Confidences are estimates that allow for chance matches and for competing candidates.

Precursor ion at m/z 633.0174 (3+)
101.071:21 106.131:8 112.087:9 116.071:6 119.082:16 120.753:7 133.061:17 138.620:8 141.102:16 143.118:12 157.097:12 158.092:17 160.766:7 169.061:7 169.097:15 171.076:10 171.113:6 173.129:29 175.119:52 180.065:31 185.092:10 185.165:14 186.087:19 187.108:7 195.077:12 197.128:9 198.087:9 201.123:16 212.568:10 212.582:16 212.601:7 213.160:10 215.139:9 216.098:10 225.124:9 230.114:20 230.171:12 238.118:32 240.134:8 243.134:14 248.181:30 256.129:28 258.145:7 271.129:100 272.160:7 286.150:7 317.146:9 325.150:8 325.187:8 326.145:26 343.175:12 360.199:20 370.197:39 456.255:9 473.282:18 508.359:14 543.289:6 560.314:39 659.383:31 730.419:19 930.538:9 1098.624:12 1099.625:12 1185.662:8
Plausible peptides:
#1 (+42.01)-DIVLTQSPASLAVSLGQR, probability 0.99
Modifications: acetylation on the N-terminus
Formula: C82H141N23O28
Matched intensity: 53%
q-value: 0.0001
Measured neutral mass: 1896.030 Da
Marked peaks:
101.071 imm(Q)
112.087 imm(R-NH3)
158.092 y1-NH3+
175.119 y1+
238.118 internal SPA-H2O
240.134 internal AVS-H2O
243.134 a2+
256.129 internal SPA
258.145 internal AVS
271.129 b2+
272.160 internal ASL
286.150 y2-NH3+
317.146 internal TQS
343.175 y3-NH3+
360.199 y3+
370.197 b3+
456.255 y4-NH3+
473.282 y4+
543.289 y5-NH3+
560.314 y5+
659.383 y6+
730.419 y7+
930.538 y9+
1098.624 y11+
1099.625 y11+ iso1
1185.662 y12+

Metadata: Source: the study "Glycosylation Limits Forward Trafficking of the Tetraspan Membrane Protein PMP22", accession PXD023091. Organism(s): Homo sapiens. The study asks how N-glycosylation and ER quality control factors limit plasma membrane trafficking of PMP22 and its Charcot-Marie-Tooth disease variants. Myc-tagged wild type, glycosylation-deficient N41Q and unstable L16P PMP22 were expressed in HEK293 cells and co-immunoprecipitated with anti-myc beads; interacting proteins were quantified by TMT 6-plex against mock (untagged) controls. Sample details: strain: HEK293; material: cell lysate; treatment: anti-myc co-immunoprecipitation (PMP22 bait); extract: anti-myc immunoprecipitate; method: TMT 6-plex, MudPIT LC-MS/MS. Enzyme: trypsin. Method used for fragmentation: HCD.